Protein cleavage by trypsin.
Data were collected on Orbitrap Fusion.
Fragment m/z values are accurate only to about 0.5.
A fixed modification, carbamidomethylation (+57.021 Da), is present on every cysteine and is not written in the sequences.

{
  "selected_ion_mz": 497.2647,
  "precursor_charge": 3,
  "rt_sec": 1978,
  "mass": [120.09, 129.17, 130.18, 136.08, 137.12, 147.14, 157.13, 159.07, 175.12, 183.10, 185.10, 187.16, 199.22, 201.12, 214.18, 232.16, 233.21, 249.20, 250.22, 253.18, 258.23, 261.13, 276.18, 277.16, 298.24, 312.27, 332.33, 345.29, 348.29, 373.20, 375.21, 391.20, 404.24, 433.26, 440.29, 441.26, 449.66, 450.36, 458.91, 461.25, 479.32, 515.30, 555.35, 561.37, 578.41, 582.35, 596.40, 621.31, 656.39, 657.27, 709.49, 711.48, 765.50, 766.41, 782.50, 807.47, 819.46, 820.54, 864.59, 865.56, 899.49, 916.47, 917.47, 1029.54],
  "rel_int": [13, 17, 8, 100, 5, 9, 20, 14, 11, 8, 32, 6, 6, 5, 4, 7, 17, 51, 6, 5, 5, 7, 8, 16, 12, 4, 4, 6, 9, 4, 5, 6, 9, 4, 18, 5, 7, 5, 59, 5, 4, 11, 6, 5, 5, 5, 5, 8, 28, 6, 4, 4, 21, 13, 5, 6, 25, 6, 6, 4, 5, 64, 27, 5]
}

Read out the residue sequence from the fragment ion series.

The precursor's neutral mass is 1488.772 Da, given m/z 497.2647 and charge 3+.

y ions in order from the C-terminus, measured from water plus a proton (19.018):
y1 175.12: +156.10 = R
y2 312.27: +137.15 = H
y3 440.29: +128.02 = K/Q
y4 555.35: +115.06 = D
y5 656.39: +101.04 = T
y6 819.46: +163.07 = Y
y7 916.47: +97.01 = P
y8 1029.54: +113.07 = L/I
Interval from the last y ion to the full peptide (MH+): 460.24 = a gap of unknown composition

b ions, from the N-terminus, starting at a proton (1.007):
b2 277.16: +276.15 = a mass that would fit E + F, or E + M(+15.99), or L/I + Y
b3 348.29: +71.13 = A
b4 461.25: +112.96 = L/I

Reading, N- to C-terminus: (276.15 Da)ALLPYTD(K/Q)HR (unresolved stretches are given as masses). Leu and Ile weigh the same, so both are written L.

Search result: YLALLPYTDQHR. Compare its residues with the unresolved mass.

- YL: calculated 276.147, observed 276.15
Its calculated mass is 1488.773 Da, and the precursor gives 1488.772.

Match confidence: almost certain
Ion assignments:
- 136.08: imm(Y)
- 916.47: y7
- 458.91: y7(2+)
- 249.20: a2
- 656.39: y5
- 917.47: y7+i
- 819.46: y6
- 157.13: y1-H2O
- 440.29: y3
- 277.16: b2
- 515.30: y8(2+)
- 175.12: y1
- 348.29: b3
- 555.35: y4
- 657.27: y5+i
- 820.54: y6+i
- 441.26: y3+i
- 899.49: y7-NH3
- 461.25: b4
- 1029.54: y8
- 312.27: y2